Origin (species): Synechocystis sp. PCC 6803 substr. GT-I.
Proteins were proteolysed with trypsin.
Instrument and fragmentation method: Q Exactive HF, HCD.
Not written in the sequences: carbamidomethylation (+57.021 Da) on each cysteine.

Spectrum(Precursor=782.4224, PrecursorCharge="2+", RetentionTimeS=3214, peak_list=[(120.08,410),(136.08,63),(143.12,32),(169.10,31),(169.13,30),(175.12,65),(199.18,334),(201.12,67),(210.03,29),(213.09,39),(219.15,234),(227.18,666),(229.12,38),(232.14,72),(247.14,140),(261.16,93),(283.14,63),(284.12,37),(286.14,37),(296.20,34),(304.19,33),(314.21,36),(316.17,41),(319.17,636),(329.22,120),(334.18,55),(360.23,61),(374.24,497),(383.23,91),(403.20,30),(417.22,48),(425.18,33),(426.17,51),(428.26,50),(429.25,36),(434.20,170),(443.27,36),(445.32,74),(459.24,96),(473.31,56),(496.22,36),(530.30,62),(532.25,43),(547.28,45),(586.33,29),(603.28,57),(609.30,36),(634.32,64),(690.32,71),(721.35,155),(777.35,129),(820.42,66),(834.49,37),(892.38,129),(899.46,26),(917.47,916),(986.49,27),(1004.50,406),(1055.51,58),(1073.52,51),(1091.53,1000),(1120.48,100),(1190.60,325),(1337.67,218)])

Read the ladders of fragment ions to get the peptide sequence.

Precursor at m/z 782.4224 and 2+, hence neutral mass 1562.830 Da.

Reading from the C-terminal end, the y series starts at water plus a proton (19.018):
y1 175.12: +156.10 = R
y2 232.14: +57.02 = G
y3 319.17: +87.03 = S
y4 434.20: +115.03 = a mass that would fit D
y5 547.28: +113.08 = L/I
y6 634.32: +87.04 = S
y7 721.35: +87.03 = S
y8 820.42: +99.07 = V
y9 917.47: +97.05 = P
y10 1004.50: +87.03 = S
y11 1091.53: +87.03 = S
y12 1190.60: +99.07 = V
y13 1337.67: +147.07 = F
How far from the last y ion to MH+? 226.17 = a mass that would fit L/I + L/I

b series | from N-terminus | start H+ (1.007):
b2 227.18: +226.17 = a mass that would fit L/I + L/I
b3 374.24: +147.06 = F
b4 473.31: +99.07 = V

These singly charged ions give only part of the sequence: <gap 226.17>FVSSPVSSL<gap 115.03>SGR. Each L may be isoleucine.

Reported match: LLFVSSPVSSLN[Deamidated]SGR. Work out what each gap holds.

- LL: calculated 226.168, observed 226.17
- N[Deamidated]: calculated 115.027, observed 115.03
Total: 1562.830 Da calculated, 1562.830 Da from the precursor.

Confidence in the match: 99%
Labelled peaks: 120.08: imm. F | 175.12: y1 | 199.18: a2 | 201.12: internal SL | 219.15: internal FV-CO | 227.18: b2 | 229.12: internal LN[Deamidated] | 232.14: y2 | 247.14: internal FV | 261.16: internal LF | 316.17: internal FVS-H2O | 319.17: y3 | 334.18: internal FVS | 360.23: internal LFV | 374.24: b3 | 434.20: y4 | 445.32: a4 | 459.24: y9 2+ | 473.31: b4 | 547.28: y5 | 634.32: y6 | 721.35: y7 | 820.42: y8 | 899.46: y9-H2O | 917.47: y9 | 986.49: y10-H2O | 1004.50: y10 | 1073.52: y11-H2O | 1091.53: y11 | 1190.60: y12 | 1337.67: y13